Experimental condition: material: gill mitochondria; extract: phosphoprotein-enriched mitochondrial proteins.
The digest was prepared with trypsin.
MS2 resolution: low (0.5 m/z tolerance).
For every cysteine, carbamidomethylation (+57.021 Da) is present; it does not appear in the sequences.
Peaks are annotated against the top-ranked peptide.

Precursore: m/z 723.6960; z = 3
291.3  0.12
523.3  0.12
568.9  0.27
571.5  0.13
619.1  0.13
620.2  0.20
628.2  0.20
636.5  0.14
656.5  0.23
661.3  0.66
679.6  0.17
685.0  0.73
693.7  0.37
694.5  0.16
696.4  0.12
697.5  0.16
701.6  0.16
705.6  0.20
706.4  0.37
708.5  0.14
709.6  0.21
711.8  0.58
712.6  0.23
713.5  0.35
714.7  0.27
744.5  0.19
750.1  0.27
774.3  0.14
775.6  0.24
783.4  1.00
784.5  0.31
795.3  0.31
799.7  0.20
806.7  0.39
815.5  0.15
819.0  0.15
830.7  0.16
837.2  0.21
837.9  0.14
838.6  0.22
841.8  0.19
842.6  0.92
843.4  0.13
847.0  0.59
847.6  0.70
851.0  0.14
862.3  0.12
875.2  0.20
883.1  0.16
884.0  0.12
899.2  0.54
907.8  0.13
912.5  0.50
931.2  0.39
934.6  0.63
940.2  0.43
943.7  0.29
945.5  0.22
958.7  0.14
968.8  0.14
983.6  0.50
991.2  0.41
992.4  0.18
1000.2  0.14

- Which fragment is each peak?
  291.3: y3, 620.2: y6, 783.4: y7, 571.5: y11 2+, 701.6: y13 2+, 815.5: y15 2+, 851.0: y16 2+, 943.7: y18 2+, 1000.2: y19 2+, 693.7: b14 2+, 775.6: b15 2+, 940.2: b18 2+, 983.6: b19 2+, 523.3: b6-NH3, 685.0: b14-H2O 2+, 931.2: b18-H2O 2+, 784.5: y7 isotope

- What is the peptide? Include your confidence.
  GLIANAIDEMSGTLYDTISGK
Assignment confidence: 99%

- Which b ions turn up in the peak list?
  b14, b15, b18 and b19.

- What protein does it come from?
  Bullous pemphigoid antigen 1, isoforms 1/2/3/4 (CGI_10005879, K1PNP9), residues 2752 to 2772 (shared; other genes: 1).

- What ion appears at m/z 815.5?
  The ion y15 2+ accounts for m/z 815.5: the last 15 residues (IDEMSGTLYDTISGK), charge 2+.